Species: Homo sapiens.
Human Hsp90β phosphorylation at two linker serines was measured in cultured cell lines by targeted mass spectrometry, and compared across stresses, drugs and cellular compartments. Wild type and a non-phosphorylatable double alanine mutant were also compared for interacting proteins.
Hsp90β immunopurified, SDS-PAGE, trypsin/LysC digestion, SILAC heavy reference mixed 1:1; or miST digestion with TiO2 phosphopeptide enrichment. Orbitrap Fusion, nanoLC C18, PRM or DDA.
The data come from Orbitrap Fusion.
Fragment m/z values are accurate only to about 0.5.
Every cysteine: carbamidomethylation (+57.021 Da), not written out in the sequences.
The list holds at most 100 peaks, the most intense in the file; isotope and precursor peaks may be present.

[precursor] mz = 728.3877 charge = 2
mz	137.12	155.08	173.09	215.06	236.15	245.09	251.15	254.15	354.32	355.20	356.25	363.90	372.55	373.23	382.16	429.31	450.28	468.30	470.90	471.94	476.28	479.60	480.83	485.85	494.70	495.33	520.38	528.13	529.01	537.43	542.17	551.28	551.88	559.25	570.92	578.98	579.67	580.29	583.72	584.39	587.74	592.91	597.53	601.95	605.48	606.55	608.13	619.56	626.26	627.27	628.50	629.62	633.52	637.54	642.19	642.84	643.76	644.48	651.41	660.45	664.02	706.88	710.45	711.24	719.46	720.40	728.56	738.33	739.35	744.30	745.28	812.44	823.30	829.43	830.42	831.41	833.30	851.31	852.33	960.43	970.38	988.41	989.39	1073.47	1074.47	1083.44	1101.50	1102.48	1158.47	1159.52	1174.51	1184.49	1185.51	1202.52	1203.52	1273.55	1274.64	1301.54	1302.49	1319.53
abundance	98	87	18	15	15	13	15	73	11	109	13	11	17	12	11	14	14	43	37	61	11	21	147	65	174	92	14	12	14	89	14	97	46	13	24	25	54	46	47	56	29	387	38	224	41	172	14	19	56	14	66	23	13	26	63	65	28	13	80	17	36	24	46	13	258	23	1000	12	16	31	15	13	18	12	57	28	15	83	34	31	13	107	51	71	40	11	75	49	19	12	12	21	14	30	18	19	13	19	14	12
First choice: EDSQR[Label:13C(6)15N(4)]PGAHLTVK[Label:13C(6)15N(2)] (secure)
Calculated monoisotopic mass: 1454.7597 Da
Share of listed intensity explained: 50%
Observed mass: 1454.761 Da
Stretches of unproven order: S3-R5, P6-A8
Assigned peaks:
137.12 → y1-H2O
155.08 → y1
236.15 → y2-H2O
245.09 → b2
254.15 → y2
355.20 → y3
356.25 → y3 isotope
450.28 → y4-H2O
468.30 → y4
494.70 → b9^2+
551.28 → b10^2+
592.91 → b11-H2O^2+
601.95 → b11^2+
605.48 → y5
606.55 → y11^2+
608.13 → b5-H2O
626.26 → b5
627.27 → b5 isotope
651.41 → b12^2+
664.02 → y12^2+
719.46 → p-H2O^2+
812.44 → y8-H2O
830.42 → y8
831.41 → y8 isotope
833.30 → b8-H2O
851.31 → b8
852.33 → b8 isotope
960.43 → a9
970.38 → b9-H2O
988.41 → b9
989.39 → b9 isotope
1073.47 → a10
1083.44 → b10-H2O
1101.50 → b10
1102.48 → b10 isotope
1174.51 → a11
1184.49 → b11-H2O
1202.52 → b11
1203.52 → b11 isotope
1301.54 → b12
1302.49 → b12 isotope